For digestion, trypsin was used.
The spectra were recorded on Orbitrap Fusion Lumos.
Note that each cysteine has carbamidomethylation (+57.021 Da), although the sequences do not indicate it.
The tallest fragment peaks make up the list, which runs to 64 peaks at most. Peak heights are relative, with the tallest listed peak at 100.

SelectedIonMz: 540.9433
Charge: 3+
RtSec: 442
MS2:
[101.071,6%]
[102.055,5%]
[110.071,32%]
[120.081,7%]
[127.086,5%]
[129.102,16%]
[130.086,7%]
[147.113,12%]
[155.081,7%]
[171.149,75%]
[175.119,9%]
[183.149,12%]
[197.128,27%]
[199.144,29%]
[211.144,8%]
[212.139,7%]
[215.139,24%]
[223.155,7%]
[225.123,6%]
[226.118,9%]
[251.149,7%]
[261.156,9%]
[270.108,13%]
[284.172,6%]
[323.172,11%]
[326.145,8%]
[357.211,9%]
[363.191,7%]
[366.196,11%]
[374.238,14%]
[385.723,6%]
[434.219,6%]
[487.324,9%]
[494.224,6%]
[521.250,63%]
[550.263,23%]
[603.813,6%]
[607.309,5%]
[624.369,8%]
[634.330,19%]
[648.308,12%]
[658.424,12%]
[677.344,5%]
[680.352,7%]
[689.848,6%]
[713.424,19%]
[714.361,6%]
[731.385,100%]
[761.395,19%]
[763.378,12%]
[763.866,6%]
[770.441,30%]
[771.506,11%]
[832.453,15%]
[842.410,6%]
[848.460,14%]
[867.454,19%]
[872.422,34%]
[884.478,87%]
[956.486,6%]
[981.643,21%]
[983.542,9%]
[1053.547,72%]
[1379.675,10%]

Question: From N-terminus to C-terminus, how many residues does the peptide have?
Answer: It contains 14 residues.

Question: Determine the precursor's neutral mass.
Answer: Subtract 1.00728 from the m/z and multiply the result by 3: 1619.808 Da.

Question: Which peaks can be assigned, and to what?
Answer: 175.119 [y1] | 434.219 [y3] | 521.250 [y4] | 634.330 [y5] | 731.385 [y6] | 366.196 [y6++] | 956.486 [y8] | 1053.547 [y9] | 689.848 [y12++] | 714.361 [y6-NH3] | 842.410 [y7-NH3] | 225.123 [b2-H2O] | 550.263 [b5-H2O] | 872.422 [b8-H2O] | 102.055 [a1] | 215.139 [a2] | 323.172 [int(PPQ)] | 326.145 [int(STH)] | 101.071 [imm. Q] | 110.071 [imm. H]

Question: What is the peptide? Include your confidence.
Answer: ELSTHPPQPLSMQR
Match confidence: confident, 99%

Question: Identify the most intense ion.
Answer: The ion at m/z 731.385 is y6, corresponding to the last 6 residues (PLSMQR), charge 1+.

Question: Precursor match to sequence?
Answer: From the calculated m/z, 540.9436, an error of -0.6 ppm follows.

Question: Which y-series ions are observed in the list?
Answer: y1, y3, y4, y5, y6, y8, y9 and y12.

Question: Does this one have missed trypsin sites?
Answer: Missed cleavages: none.